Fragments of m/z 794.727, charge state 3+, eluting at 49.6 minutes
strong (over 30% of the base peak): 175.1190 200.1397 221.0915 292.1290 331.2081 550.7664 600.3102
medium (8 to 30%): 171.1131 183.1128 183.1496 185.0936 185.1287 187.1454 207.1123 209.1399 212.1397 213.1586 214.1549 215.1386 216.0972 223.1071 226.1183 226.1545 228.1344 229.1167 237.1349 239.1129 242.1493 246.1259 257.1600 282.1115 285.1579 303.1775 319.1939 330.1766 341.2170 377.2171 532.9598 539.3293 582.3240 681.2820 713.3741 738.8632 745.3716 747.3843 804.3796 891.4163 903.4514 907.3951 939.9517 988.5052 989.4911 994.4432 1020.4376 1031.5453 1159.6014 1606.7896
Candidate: YGALVIC(+57.02)ETSEQKTNLEDVGR, secure
Theoretical neutral mass: 2381.1533 Da | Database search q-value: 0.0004 | Source protein: Elongation factor Ts, mitochondrial (TSFM, P43897) | Position in protein: 234-254 | Organism: Homo sapiens
Explained peaks: y1+ +R at 175.1190; y3+ +VG at 331.2081; y8+ at 903.4514; y9+ +K at 1031.5453; y10+ +Q at 1159.6014; y13++ +TSE at 738.8632; y16++ +IC(+57.02)E at 939.9517; b2+ +YG at 221.0915; b3+ +A at 292.1290; internal-GAL at 242.1493; internal-GALV at 341.2170

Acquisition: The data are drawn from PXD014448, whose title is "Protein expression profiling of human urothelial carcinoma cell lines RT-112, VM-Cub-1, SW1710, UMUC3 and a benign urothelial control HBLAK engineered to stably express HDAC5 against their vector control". Derived from Homo sapiens. Recorded for this sample: strain: SW1710; material: cultured cells; genotype: empty vector control; health: urothelial carcinoma; medium: DMEM GlutaMAX with 10% fetal calf serum. Enzymatic digestion was performed using trypsin. Instrument: Q Exactive (fragmentation by HCD).